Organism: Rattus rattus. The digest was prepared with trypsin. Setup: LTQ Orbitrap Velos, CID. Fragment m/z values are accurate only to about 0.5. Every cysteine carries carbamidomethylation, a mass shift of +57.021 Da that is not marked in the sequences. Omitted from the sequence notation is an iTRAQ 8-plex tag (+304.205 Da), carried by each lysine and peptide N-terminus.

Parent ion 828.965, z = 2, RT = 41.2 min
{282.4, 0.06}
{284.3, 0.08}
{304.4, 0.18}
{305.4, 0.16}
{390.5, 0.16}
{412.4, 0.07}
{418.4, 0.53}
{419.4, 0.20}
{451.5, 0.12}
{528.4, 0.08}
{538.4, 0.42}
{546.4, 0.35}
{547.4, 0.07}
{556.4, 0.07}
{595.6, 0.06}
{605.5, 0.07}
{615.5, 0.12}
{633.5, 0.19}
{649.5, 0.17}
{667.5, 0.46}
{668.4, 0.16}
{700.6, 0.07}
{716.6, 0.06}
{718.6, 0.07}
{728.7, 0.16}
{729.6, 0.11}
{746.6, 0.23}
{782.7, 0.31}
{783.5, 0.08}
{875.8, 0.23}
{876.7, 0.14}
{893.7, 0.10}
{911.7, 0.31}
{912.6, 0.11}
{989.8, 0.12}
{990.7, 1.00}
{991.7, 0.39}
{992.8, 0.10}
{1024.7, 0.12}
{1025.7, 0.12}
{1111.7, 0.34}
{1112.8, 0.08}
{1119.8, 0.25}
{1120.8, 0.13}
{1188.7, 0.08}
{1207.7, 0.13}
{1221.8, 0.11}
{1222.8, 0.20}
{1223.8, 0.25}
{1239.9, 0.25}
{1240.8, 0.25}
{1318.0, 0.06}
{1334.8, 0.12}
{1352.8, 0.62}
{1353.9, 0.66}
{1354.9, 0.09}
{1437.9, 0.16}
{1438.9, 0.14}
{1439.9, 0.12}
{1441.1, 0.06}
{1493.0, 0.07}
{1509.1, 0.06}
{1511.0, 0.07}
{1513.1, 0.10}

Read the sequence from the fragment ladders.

Precursor neutral mass is 1655.915 Da (m/z 828.965, charge state 2+).

The y-ion series, read from the C-terminus, with a start of 19.018 (water plus a proton):
y1 451.5: +432.5 = K(+304.21)
y2 538.4: +86.9 = S
y3 667.5: +129.1 = E
y4 782.7: +115.2 = D
y5 911.7: +129.0 = E
y6 1024.7: +113.0 = L/I
y7 1111.7: +87.0 = S
y8 1239.9: +128.2 = Q
Going from the last y ion to the whole peptide (MH+): 417.0 = L/I with the terminal +304.21

b-ion series, N-terminus onward, starting at 1.007 (a proton):
b1 418.4: +417.4 = L/I with the terminal +304.21
b2 546.4: +128.0 = Q
b3 633.5: +87.1 = S
b4 746.6: +113.1 = L/I
b5 875.8: +129.2 = E
b6 990.7: +114.9 = D
b7 1119.8: +129.1 = E
What is left from the last b ion to MH+ less water: 519.1 = a gap that may be K(+304.21) + S (this step gives no order)

Peptide match IQSLEDESK; calc. mass 1655.919 Da. The ladders do not distinguish L from I.

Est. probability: 99%
Peak labels:
ion	m/z
a1	390.5
b1	418.4
b1 isotope	419.4
y1	451.5
b2-H2O	528.4
y2	538.4
b2	546.4
b2 isotope	547.4
y7(2+)	556.4
a3	605.5
b3-H2O	615.5
b3	633.5
y3-H2O	649.5
y3	667.5
y3 isotope	668.4
a4	718.6
b4-H2O	728.7
b4	746.6
y4	782.7
y4 isotope	783.5
b5	875.8
b5 isotope	876.7
y5	911.7
y5 isotope	912.6
b6	990.7
b6 isotope	991.7
y6	1024.7
y7	1111.7
y7 isotope	1112.8
b7	1119.8
b7 isotope	1120.8
b8-H2O	1188.7
y8-H2O	1221.8
y8-NH3	1222.8
y8	1239.9